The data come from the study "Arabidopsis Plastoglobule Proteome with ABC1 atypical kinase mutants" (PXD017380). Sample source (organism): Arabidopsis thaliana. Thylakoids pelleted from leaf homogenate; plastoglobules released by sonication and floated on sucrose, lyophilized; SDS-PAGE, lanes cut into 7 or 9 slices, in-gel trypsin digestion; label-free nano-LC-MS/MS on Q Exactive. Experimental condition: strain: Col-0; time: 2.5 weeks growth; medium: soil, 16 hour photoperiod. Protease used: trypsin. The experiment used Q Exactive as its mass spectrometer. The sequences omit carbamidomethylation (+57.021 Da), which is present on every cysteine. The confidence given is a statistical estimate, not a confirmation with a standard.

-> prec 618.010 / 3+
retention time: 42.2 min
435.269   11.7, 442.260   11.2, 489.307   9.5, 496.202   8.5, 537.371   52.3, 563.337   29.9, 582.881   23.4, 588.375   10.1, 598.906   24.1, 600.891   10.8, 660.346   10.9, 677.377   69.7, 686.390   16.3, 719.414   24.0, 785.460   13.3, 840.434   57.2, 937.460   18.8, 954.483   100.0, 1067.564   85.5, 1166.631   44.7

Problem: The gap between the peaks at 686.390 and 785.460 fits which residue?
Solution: The residue matching the gap of 99.070 is valine (V), residue mass 99.068.

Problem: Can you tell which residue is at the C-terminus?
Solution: Arginine, i.e. R.

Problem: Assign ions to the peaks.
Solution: 435.269 y3+, 442.260 b5+, 563.337 y5+, 660.346 y6-NH3+, 677.377 y6+, 686.390 b7+, 785.460 b8+, 840.434 y7+, 937.460 y8-NH3+, 954.483 y8+, 1067.564 y9+, 1166.631 y10+

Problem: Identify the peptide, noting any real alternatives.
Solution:
- TVAVAPFVLNYNGALFR (confidence 99%)

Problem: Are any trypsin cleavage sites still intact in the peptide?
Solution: Missed cleavages: none.